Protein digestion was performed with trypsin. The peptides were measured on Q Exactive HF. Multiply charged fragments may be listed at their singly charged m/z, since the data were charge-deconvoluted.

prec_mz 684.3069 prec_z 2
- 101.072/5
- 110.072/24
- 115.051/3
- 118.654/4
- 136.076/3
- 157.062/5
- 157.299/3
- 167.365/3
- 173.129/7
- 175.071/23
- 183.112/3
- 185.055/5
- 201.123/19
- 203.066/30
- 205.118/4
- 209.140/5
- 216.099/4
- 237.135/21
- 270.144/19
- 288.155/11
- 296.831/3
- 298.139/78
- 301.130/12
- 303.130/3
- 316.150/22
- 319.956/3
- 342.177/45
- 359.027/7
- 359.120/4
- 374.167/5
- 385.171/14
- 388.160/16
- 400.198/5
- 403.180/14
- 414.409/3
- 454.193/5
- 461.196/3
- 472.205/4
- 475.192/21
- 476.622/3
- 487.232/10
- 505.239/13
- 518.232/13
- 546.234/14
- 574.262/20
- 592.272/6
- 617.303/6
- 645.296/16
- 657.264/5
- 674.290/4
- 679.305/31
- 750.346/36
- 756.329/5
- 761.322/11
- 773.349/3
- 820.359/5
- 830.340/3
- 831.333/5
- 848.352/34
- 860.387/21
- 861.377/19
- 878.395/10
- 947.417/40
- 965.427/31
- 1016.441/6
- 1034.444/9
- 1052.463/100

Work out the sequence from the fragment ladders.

Precursor record: m/z 684.3069 | charge 2+ | neutral mass 1366.599 Da.

y ions read from the C-terminal end; the starting point is water plus a proton (19.018):
y2 205.118: +186.100 = a gap (could be S + V, in either order)
y3 342.177: +137.059 = H
y4 505.239: +163.062 = Y
y5 592.272: +87.033 = S
y6 679.305: +87.033 = S
y7 750.346: +71.041 = A
y8 878.395: +128.049 = Q
y9 965.427: +87.032 = S
y10 1052.463: +87.036 = S
How far from the last y ion to MH+? 315.14 = residues not identified by this step

Reading the b ions from the N-terminus, with a proton (1.007) as the start:
b2 203.066: +202.059 = a gap (could be A + M, or D + S, in either order)
b3 316.150: +113.084 = L/I
b4 403.180: +87.030 = S

These steps get as far as [gap 202.059]LSSQASSYH[gap 186.100], leaving the gaps open. L stands for leucine or isoleucine, which have the same mass.

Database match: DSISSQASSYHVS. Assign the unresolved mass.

The gap of 202.059 is DS, calculated 202.059.
The gap of 186.100 is VS, calculated 186.100.
Total: 1366.600 Da calculated, 1366.599 Da from the precursor.

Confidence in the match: 0.99
Identified fragments: 101.072: Imm-Q, 110.072: Imm-H, 136.076: Imm-Y, 173.129: internal SI-CO, 175.071: a2, 183.112: internal SI-H2O, 185.055: b2-H2O, 201.123: internal SI, 203.066: b2, 205.118: y2, 209.140: internal HV-CO, 216.099: internal SQ, 237.135: internal HV, 288.155: a3, 298.139: b3-H2O, 301.130: internal YH, 303.130: internal SSQ, 316.150: b3, 342.177: y3, 374.167: internal SSQA, 385.171: b4-H2O, 388.160: internal SYH, 400.198: internal YHV, 403.180: b4, 472.205: b5-H2O, 475.192: internal SSYH, 487.232: y4-H2O, 505.239: y4, 574.262: y5-H2O, 592.272: y5, 679.305: y6, 750.346: y7, 860.387: y8-H2O, 861.377: y8-NH3, 878.395: y8, 947.417: y9-H2O, 965.427: y9, 1034.444: y10-H2O, 1052.463: y10